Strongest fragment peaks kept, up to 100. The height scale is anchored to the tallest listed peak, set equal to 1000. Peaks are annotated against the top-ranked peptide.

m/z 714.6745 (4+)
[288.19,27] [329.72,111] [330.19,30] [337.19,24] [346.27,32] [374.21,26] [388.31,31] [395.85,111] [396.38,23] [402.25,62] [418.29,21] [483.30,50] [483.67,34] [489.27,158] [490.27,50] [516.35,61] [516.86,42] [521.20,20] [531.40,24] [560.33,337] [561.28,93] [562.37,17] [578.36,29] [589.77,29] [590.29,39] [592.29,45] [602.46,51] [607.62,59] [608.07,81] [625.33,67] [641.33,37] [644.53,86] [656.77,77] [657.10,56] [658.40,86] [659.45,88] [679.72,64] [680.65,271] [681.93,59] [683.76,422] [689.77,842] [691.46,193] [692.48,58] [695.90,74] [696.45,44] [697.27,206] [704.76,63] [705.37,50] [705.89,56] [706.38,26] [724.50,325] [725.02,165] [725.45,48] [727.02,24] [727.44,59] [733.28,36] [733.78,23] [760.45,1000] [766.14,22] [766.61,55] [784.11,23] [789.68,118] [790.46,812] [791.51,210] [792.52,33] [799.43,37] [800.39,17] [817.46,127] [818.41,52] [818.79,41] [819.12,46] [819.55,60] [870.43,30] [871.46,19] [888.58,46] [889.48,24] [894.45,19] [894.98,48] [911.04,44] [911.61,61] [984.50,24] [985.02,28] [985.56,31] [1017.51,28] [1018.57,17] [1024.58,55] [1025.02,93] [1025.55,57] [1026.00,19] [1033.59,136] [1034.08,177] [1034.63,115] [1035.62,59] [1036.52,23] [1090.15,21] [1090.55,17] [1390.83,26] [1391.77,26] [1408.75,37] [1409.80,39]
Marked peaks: 288.19 y_2 +LR, 402.25 y_3 +N, 489.27 y_4 +S, 560.33 y_5 +A, 659.45 y_6 +V, 760.45 y_7 +T, 817.46 y_8 +G, 888.58 y_9 +A, 1408.75 y_13, 1034.08 y_16^2 +PQK[TMTpro], 689.77 y_16^3, 578.36 b_3 +[TMTpro]-SVS, 691.46 b_4 +L, 790.46 b_5 +V, 395.85 b_5^2, 724.50 b_8^2 +PQK[TMTpro], 911.04 b_11^2 +PYL, 799.43 y_8-H2O, 1025.02 y_16-NH3^2 or y_16-H2O^2, 490.27 y_4+i, 561.28 y_5+i, 692.48 b_4+i, 791.51 b_5+i, 818.41 y_8+i, 889.48 y_9+i, 1409.80 y_13+i
Possible sequences: {"[TMTpro]-SVSLVPQK[TMTpro]PYLFAGTVASNLR": "very strong"}
Modified residues: a TMTpro tag on the N-terminus and a TMTpro tag on K8
Elemental formula: C119[13C]14H217N29[15N]4O35
Precursor error: +4.3 ppm
Intensity explained: 55%
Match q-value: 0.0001
Protein: Lipid A export ATP-binding/permease protein MsbA (KY5_2522, A0A291Q6X6)
Location: 410-430
Observed mass: 2854.669 Da
Order not fixed by the main ion series: S1-S3, P6-K8, P9-L11, L20-R21

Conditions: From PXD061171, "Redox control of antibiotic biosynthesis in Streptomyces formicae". Taxonomy: Streptomyces formicae. Protease used: trypsin. Acquisition: CID on Orbitrap Eclipse. Expect fragment mass errors of up to 0.5 m/z.